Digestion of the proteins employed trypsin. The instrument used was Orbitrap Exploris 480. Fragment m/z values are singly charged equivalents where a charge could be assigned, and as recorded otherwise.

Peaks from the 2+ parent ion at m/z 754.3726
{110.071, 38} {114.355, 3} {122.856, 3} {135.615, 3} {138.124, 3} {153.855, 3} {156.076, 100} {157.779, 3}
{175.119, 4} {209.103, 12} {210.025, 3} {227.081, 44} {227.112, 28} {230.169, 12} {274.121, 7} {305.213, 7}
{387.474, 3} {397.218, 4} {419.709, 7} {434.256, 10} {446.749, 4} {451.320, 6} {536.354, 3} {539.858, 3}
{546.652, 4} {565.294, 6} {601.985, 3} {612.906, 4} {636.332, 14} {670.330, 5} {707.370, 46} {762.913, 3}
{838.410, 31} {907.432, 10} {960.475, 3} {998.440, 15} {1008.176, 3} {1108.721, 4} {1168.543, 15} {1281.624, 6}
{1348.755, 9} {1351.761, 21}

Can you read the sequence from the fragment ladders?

Charge 2+ and m/z 754.3726 put the neutral mass of the precursor at 1506.731 Da.

y ladder from the C-terminus, baseline water + proton = 19.018:
y1 156.076: +137.058 = H
y2 227.112: +71.036 = A
y4 397.218: +170.106 = a gap that fits A + V, or G + L/I (order open)
y6 670.330: +273.112 = a gap that fits C(+57.02) + L/I, or S + W (order open)
The gap from the last y ion to the whole peptide (MH+) is 837.41, which corresponds to a gap of unknown composition

b series (read from the N-terminus; start 1.007, a proton):
b1 434.256: +433.249 = E with the terminal +304.21
b2 565.294: +131.038 = M
b3 636.332: +71.038 = A
b4 707.370: +71.038 = A
b5 838.410: +131.040 = M
b6 998.440: +160.030 = C(+57.02)
b8 1168.543: +170.103 = a gap that fits A + V, or G + L/I (order open)
b9 1281.624: +113.081 = L/I
From the last b ion to the whole peptide (MH+, less water): 208.10 = a gap that fits A + H (order open)

Across the two ladders, b 998.440 to the complement of y 397.218: 113.09 = L/I
Across the two ladders, b 1168.543 to the complement of y 397.218: 57.02 = G

Sequence matched: [TMTpro]-EMAAMC[Carbamidomethyl]LGLAH (theoretical mass 1506.732 Da). Telling L from I takes more than these masses.

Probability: 0.99
Ions assigned: 110.071 (imm(H)), 156.076 (y1), 209.103 (y2-H2O), 227.112 (y2), 274.121 (internal C[Carbamidomethyl]L), 305.213 (intact tag), 397.218 (y4), 434.256 (b1), 565.294 (b2), 636.332 (b3), 670.330 (y6), 707.370 (b4), 838.410 (b5), 998.440 (b6), 1168.543 (b8), 1281.624 (b9)